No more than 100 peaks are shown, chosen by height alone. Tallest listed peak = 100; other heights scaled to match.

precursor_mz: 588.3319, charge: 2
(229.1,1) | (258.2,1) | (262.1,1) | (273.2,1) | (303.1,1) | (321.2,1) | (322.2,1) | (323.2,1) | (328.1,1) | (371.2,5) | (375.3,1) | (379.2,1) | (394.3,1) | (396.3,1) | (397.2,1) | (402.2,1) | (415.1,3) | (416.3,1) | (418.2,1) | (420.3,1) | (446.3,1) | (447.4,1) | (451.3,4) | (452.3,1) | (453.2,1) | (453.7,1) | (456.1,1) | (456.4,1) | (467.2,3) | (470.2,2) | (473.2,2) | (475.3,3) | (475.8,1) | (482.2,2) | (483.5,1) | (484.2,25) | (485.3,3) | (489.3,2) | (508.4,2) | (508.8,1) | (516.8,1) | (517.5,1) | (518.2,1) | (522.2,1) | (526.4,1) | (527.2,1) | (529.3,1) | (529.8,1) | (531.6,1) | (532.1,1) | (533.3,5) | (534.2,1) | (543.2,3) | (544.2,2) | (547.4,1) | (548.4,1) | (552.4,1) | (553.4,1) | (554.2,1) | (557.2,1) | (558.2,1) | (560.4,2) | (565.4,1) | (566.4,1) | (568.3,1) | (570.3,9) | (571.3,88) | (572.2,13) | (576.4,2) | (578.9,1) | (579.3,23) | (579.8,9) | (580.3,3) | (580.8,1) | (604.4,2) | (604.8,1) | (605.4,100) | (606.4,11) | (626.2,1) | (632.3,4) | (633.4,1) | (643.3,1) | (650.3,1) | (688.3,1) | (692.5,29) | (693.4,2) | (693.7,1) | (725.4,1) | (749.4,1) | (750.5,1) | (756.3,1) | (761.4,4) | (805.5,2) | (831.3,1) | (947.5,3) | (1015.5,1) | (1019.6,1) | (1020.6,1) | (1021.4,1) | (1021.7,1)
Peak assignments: 371.2 [b3], 451.3 [y1], 452.3 [y1 13C], 467.2 [b4-NH3], 484.2 [b4], 485.3 [b4 13C], 508.4 [y2], 543.2 [a5], 571.3 [b5], 572.2 [b5 13C], 579.3 [precursor-H2O^2], 605.4 [y3], 606.4 [y3 13C], 692.5 [y4], 693.4 [y4 13C], 805.5 [y5]
Candidate sequences: {"[Acetyl]-AEQLSPGK[TMTpro]": 0.99}
Modified residues: acetylation on the N-terminus and a TMTpro tag on K8
Calculated mass: 1174.6518 Da
Precursor error: -2.2 ppm
Bonds covered: 5 of 7
From protein: E3 ubiquitin-protein ligase RNF113A (RNF113A, O15541)
Location: 2-9
Taxon: Homo sapiens
Neutral mass: 1174.649 Da

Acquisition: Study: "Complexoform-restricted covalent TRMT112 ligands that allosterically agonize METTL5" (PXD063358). Biological source: Homo sapiens. Sample conditions: strain: Ramos; material: cells; extract: streptavidin enrichment of probe-labelled proteins (protein-directed ABPP); method: TMT multiplex, MS3, Orbitrap; multiplexed conditions: DMSO or competitors FWG-1A, FWG-1B, FWG-2A, FWG-2B (50 µM, 3 h) followed by alkyne probes FWG-3A, FWG-3B, FWG-4A, FWG-4B (10 µM, 1 h); fraction: 04. Digestion was done with trypsin. Fragmentation used: CID. The fragment scans are low resolution (about ±0.5 m/z).